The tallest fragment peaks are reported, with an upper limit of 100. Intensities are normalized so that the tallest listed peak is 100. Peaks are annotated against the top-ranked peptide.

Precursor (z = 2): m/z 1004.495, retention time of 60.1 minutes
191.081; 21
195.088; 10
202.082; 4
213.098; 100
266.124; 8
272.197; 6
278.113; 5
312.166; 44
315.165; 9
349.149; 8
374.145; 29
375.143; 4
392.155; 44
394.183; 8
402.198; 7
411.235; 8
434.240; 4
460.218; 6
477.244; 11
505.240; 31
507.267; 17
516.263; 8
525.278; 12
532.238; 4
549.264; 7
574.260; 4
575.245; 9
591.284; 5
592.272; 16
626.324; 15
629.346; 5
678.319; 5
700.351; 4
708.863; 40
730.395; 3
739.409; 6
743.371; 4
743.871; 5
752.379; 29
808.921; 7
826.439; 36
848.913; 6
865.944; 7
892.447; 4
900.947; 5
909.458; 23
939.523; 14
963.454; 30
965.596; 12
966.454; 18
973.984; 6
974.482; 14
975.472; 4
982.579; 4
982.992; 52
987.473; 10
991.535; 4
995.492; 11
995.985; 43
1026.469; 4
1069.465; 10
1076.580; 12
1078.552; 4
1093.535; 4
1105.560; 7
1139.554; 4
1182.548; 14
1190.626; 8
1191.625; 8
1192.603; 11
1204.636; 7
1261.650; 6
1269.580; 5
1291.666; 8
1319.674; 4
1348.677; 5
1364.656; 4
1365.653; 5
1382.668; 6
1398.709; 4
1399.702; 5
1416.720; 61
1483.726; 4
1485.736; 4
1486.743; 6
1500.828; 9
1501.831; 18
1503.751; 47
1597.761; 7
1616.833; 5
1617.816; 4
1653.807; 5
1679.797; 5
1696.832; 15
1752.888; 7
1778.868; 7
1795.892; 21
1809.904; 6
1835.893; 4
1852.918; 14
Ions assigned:
213.10  y2 +GH
312.17  y3 +V
411.24  y4 +V
525.28  y5 +N
626.32  y6 +T
739.41  y7 +L
826.44  y8 +S
939.52  y9 +I
1076.58  y10 +H
1190.63  y11 +N
1319.67  y12 +E
1416.72  y13 +P
708.86  y13(2+)
1503.75  y14 +S
752.38  y14(2+)
1616.83  y15 +I
808.92  y15(2+)
865.94  y16(2+) +N
909.46  y17(2+) +S
191.08  b1 +(carb)-F
278.11  b2 +S
392.16  b3 +N
505.24  b4 +I
592.27  b5 +S
1069.47  b9
1182.55  b10 +I
1269.58  b11 +S
1382.67  b12 +L
1483.73  b13 +T
1597.76  b14 +N
1696.83  b15 +V
848.91  b15(2+)
1795.89  b16 +V
1852.92  b17 +G
195.09  y2-H2O
1398.71  y13-H2O
1399.70  y13-NH3
700.35  y13-NH3(2+)
1485.74  y14-H2O
743.37  y14-H2O(2+)
743.87  y14-NH3(2+)
900.95  y17-NH3(2+)
374.15  b3-H2O
574.26  b5-H2O
575.25  b5-NH3
1364.66  b12-H2O
1679.80  b15-NH3
1778.87  b16-NH3
1835.89  b17-NH3
477.24  a4
995.49  prec-H2O(2+)
995.99  prec-NH3(2+)
202.08  int SN
315.17  int SNI
402.20  int SNIS
591.28  int PENHI
678.32  int PENHIS
1191.63  y11 13C
1365.65  b12-H2O 13C
1486.74  y14-H2O 13C
Proposed peptide: (carb)-FSNISPENHISLTNVVGH 0.99
Mods: carbamylation on the N-terminus; Theoretical neutral mass: 2006.9810 Da; Backbone bonds with an ion: 17 of 17; From protein: Interferon-inducible double-stranded RNA-dependent protein kinase activator A (PRKRA, O75569); Location: 192-209; Taxon: Homo sapiens; Residues the ladder does not order: none

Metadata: This sample is of Homo sapiens origin. Sample conditions: strain: BT-474; material: cultured breast cancer cells; extract: full proteome, hydrophilic strong anion exchange fractionation; fraction: 9. Fragmented by HCD.